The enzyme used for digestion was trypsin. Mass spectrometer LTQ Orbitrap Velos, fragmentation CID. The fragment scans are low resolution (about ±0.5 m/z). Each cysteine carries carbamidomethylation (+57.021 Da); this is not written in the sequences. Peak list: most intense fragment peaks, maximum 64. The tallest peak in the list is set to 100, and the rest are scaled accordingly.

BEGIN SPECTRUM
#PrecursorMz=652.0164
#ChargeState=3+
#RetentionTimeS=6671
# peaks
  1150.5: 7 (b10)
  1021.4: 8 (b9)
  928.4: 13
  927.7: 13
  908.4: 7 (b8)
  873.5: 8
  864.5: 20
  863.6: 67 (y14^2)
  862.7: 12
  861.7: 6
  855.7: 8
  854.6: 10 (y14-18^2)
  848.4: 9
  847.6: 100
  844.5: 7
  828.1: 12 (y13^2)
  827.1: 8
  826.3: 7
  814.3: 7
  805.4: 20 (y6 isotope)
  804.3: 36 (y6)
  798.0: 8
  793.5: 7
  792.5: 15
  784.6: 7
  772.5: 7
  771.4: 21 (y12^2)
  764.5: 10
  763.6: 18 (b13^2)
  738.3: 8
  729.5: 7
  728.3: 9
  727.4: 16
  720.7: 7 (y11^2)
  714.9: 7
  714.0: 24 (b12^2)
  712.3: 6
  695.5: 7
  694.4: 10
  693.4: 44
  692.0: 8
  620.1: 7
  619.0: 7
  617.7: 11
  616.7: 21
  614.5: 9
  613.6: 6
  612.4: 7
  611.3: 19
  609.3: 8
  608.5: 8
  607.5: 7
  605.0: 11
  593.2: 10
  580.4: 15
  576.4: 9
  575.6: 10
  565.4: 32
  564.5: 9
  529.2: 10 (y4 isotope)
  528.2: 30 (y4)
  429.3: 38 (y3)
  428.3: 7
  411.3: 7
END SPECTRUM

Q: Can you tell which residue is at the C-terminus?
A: It is arginine (R).

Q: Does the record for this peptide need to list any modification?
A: Yes, it bears a heavy SILAC label on K6 and a heavy SILAC label on R16.

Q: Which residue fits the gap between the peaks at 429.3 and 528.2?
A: Difference 98.9, in line with valine (V) (residue mass 99.1).

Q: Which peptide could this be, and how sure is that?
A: VEALTK(+8)EELEFEVPFR(+10)
Probability correct: 0.99
Next best: none found

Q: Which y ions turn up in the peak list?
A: y3, y4, y6, y11, y12, y13 and y14.

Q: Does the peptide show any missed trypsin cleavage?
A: No, none.

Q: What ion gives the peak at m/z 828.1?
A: Ion: y13^2. m/z: 828.1. Corresponds to the last 13 residues (LTKEELEFEVPFR), charge 2+.